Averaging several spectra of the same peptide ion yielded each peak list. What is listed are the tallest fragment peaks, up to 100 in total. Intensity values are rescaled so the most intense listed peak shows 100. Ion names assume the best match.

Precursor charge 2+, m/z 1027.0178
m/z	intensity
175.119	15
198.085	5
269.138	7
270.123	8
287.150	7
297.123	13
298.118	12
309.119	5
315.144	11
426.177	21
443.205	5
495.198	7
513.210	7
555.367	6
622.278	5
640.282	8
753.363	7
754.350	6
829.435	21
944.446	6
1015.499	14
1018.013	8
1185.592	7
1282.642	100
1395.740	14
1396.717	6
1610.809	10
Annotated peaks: 175.119 is y1 | 287.150 is a2 | 298.118 is b2-NH3 | 315.144 is b2 | 426.177 is b3-NH3 | 443.205 is b3 | 513.210 is b4-NH3 | 555.367 is y5 | 640.282 is b5-H2O | 753.363 is b6-H2O | 754.350 is b6-NH3 | 829.435 is y7 | 944.446 is y8 | 1015.499 is y9 | 1018.013 is precursor-H2O(2+) | 1185.592 is y11 | 1282.642 is y12 | 1395.740 is y13 | 1610.809 is y15
Best hit: QWQSQLPGIADNC(cam)PAIVR (0.99)
Mods: carbamidomethylation on C13 | Theoretical neutral mass: 2052.0211 Da | Protein match: Bacteriophage adsorption protein A (nfrA, P31600) | Protein positions: 452-469 | Order not shown by the fragments: Q1-W2, S4-Q5, G8-I9, N12-C13, P14-V17

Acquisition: The material is from Escherichia coli. The data were collected using HCD fragmentation.